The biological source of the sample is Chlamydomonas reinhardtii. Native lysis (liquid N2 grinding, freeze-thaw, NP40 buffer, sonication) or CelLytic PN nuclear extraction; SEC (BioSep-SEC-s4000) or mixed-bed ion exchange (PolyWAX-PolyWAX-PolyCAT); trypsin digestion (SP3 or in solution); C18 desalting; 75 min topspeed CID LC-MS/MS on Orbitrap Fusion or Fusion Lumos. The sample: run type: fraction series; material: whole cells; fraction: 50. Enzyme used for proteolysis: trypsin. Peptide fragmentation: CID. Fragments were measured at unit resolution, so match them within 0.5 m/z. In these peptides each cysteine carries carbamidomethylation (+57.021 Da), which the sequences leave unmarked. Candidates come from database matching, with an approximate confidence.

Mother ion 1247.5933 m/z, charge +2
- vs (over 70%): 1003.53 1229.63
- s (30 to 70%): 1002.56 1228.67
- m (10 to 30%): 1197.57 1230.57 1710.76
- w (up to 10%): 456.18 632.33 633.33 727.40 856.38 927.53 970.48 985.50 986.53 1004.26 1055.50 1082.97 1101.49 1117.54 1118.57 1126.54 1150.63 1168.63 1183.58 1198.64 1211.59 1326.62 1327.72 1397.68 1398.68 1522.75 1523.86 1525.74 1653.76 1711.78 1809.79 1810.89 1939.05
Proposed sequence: EAELLEVGQQAEAAQAEAAEGHSR
Confidence: near certain
Modifications: none
Elemental formula: C102H164N32O41
Calculated mass: 2493.1732 Da
Mass error: -0.5 ppm
Backbone bonds with an ion: 15 of 23
Measured neutral mass: 2493.172 Da
Residues whose order the peaks leave open: E1-E3, A18-E20, G21-R24
Peaks accounted for: 456.18 is y4 | 727.40 is y7 | 856.38 is y8 | 927.53 is y9 | 1055.50 is y10 | 1082.97 is y21 2+ | 1126.54 is y11 | 1150.63 is b11-H2O | 1168.63 is b11 | 1197.57 is y12 | 1198.64 is y12 M+1 | 1326.62 is y13 | 1327.72 is y13 M+1 | 1397.68 is y14 | 1398.68 is y14 M+1 | 1525.74 is y15 | 1653.76 is y16 | 1710.76 is y17 | 1711.78 is y17 M+1 | 1809.79 is y18 | 1939.05 is y19